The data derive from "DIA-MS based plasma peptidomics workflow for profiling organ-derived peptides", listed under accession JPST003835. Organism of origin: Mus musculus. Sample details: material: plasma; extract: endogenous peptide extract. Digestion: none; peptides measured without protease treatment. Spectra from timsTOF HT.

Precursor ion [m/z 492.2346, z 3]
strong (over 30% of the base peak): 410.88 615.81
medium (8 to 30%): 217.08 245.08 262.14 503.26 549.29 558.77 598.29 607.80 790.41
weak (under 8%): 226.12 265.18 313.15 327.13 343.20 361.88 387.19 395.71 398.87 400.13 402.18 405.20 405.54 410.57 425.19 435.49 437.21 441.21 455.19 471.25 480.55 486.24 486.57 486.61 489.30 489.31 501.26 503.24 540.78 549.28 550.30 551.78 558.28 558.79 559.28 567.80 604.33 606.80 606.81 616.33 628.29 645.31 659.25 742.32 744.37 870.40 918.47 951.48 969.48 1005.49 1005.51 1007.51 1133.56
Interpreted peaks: a2 at 217.08 | internal PQ at 226.12 | b2 at 245.08 | y2 at 262.14 | internal PQS at 313.15 | y6-NH3(2+) at 387.19 | y6(2+) at 395.71 | internal SQW at 402.18 | y10(3+) at 410.88 | y4 at 489.30 | y8(2+) at 503.26 | y9-H2O(2+) at 558.28 | y9-NH3(2+) at 558.77 | y5 at 604.33 | y10-H2O(2+) at 606.80 | y10(2+) at 615.81 | y6 at 790.41 | y7 at 918.47 | y8 at 1005.49 | y9 at 1133.56
Best candidate: DEPQSQWDKVKD 99%
Chemical formula: C63H95N17O24
Calculated mass: 1473.6736 Da
Error: +5.7 ppm
Cleavages seen: 8 of 11
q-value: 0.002
Protein match: Apolipoprotein A-I (Apoa1, Q00623)
Precursor neutral mass: 1473.682 Da
Order not fixed by the main ion series: D1-E2, K9-V10, K11-D12